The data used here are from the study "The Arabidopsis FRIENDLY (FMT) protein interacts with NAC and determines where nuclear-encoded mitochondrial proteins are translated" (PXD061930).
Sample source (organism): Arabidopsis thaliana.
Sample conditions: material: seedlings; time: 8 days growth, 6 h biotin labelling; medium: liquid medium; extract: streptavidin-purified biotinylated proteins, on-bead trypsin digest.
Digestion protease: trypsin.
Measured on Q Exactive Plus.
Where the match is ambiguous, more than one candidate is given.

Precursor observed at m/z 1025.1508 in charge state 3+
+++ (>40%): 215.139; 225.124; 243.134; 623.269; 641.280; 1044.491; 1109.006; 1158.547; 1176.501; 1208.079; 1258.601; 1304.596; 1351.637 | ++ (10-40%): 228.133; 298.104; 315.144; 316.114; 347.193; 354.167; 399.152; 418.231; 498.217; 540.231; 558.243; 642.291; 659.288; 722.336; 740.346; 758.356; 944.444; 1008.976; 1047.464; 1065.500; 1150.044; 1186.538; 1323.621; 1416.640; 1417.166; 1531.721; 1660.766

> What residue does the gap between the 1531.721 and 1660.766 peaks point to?
Observed 129.045, residue mass 129.043, matched to glutamate (E).

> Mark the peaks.
1158.547 is y20++, 215.139 is a2, 243.134 is b2, 1109.006 is y19++, 1304.596 is y11, 1044.491 is y18++, 225.124 is b2-H2O, 641.280 is b6-H2O, 1176.501 is y10, 1208.079 is y21++, 1351.637 is y24++, 1258.601 is y22++, 1660.766 is y14, 316.114 is internal EGE, 740.346 is b7-H2O, 354.167 is b3-H2O, 347.193 is y3, 298.104 is internal EGE-H2O, 1047.464 is y9, 418.231 is y4, 540.231 is b5-H2O, 1531.721 is y13, 228.133 is internal NI, 1008.976 is y17++, 659.288 is b6, 558.243 is b5, 1186.538 is b11, 944.444 is y16++, 758.356 is b7

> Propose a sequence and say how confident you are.
ELEGETVVEAENIENIKENEEEQAAEK [99%]